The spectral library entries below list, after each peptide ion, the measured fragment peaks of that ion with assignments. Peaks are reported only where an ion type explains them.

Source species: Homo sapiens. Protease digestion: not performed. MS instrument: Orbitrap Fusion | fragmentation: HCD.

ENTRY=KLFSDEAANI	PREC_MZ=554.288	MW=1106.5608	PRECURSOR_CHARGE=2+
Peak	Mass	RA	Ion
1	84.044	9	imm. E-H2O
2	84.081	24	imm. K-NH3
3	86.096	100	imm. L/I
4	87.055	13	imm. N
5	102.055	5	imm. E
6	120.081	14	imm. F
7	132.102	25	y1
8	186.087	4	internal-AN
9	229.118	12	y2-NH3
10	246.145	21	y2
11	389.255	5	b3
12	488.740	14	b9^2
13	545.284	8	precursor-H2O^2
14	545.777	13	precursor-NH3^2
15	591.314	9	b5
16	720.356	15	b6
17	791.392	32	b7
18	862.429	42	b8
19	959.450	4	b9-NH3
20	976.472	35	b9
//
ID confidence: almost certain

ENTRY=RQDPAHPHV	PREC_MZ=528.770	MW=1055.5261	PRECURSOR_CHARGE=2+
Peak	Mass	RA	Ion
1	110.072	100	imm. H
2	112.087	6	imm. R-NH3
3	207.125	25	internal-HP-CO
4	235.120	58	internal-HP
5	255.147	48	y2
6	285.168	6	b2
7	334.191	5	y3-H2O
8	352.200	48	y3
9	353.177	7	b6^2
10	383.170	14	b3-NH3
11	400.197	93	b3
12	470.236	18	b8^2
13	497.249	5	b4
14	519.773	10	precursor-H2O^2
15	540.293	13	a5
16	568.289	28	b5
17	657.351	18	y6
18	677.353	33	a6
19	705.348	89	b6
//
ID confidence: almost certain

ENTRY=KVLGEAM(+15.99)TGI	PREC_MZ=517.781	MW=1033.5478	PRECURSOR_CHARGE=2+
Peak	Mass	RA	Ion
1	84.044	11	imm. E-H2O
2	84.081	74	imm. K-NH3
3	86.096	100	imm. L/I
4	132.102	44	y1
5	159.076	13	internal-TG
6	189.123	34	y2
7	228.171	12	b2
8	290.172	23	y3
9	341.255	29	b3
10	443.229	15	b9-H2O^2
11	452.233	19	b9^2
12	508.246	20	y5
13	508.776	52	precursor-H2O^2
14	527.320	36	b5
15	598.357	34	b6
16	681.393	10	b7-CH4SO
17	694.309	17	y7
18	745.392	33	b7
19	807.392	15	y8
20	846.438	25	b8
21	903.459	32	b9
//
ID confidence: almost certain